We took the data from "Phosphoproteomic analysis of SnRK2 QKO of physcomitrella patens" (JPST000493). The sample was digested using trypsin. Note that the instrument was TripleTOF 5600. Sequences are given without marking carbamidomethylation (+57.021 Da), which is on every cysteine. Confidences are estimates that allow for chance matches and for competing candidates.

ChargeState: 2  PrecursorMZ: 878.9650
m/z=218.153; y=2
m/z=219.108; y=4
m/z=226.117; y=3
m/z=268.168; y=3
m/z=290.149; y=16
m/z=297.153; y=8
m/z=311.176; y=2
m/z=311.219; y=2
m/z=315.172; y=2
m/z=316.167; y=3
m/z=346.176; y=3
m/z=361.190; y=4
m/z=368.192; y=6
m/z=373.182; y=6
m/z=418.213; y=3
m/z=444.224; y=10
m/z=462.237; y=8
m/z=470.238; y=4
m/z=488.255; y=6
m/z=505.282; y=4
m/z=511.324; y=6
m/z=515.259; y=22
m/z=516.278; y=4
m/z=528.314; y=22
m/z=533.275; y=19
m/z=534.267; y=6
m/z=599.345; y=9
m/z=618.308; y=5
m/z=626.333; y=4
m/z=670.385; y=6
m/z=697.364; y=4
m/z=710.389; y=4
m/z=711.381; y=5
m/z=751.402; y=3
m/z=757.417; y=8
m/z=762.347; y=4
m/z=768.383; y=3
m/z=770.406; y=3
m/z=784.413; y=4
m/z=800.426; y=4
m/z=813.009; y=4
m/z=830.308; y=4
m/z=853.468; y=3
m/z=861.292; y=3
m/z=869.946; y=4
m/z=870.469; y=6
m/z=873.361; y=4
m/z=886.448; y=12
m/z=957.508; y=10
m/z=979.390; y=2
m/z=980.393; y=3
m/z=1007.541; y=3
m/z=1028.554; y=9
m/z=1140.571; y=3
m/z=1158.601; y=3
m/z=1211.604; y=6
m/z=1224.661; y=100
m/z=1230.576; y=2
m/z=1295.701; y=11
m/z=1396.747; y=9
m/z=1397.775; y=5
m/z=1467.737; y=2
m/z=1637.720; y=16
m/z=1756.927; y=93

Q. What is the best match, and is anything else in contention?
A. FAAATAPVAAESAAPAAAAK (confident, 99%)

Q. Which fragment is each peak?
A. 218.153 y(2); 268.168 int(APV); 290.149 b(3); 361.190 b(4); 444.224 b(5)-H2O; 462.237 b(5); 505.282 a(6); 515.259 b(6)-H2O; 528.314 y(6); 533.275 b(6); 599.345 y(7); 670.385 y(8); 711.381 b(8)-H2O; 757.417 y(9); 800.426 b(9); 853.468 b(10)-H2O; 869.946 prec-H2O++; 886.448 y(10); 957.508 y(11); 1028.554 y(12); 1140.571 b(13)-H2O; 1158.601 b(13); 1211.604 b(14)-H2O; 1224.661 y(14); 1295.701 y(15); 1396.747 y(16); 1756.927 prec

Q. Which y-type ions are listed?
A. y2, y6, y7, y8, y9, y10, y11, y12, y14, y15 and y16.

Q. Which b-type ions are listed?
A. b3, b4, b5, b6, b9 and b13.

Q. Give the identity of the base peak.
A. The ion at m/z 1224.661 is y(14), corresponding to the last 14 residues (PVAAESAAPAAAAK), charge 1+.

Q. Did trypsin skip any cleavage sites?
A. Zero missed sites.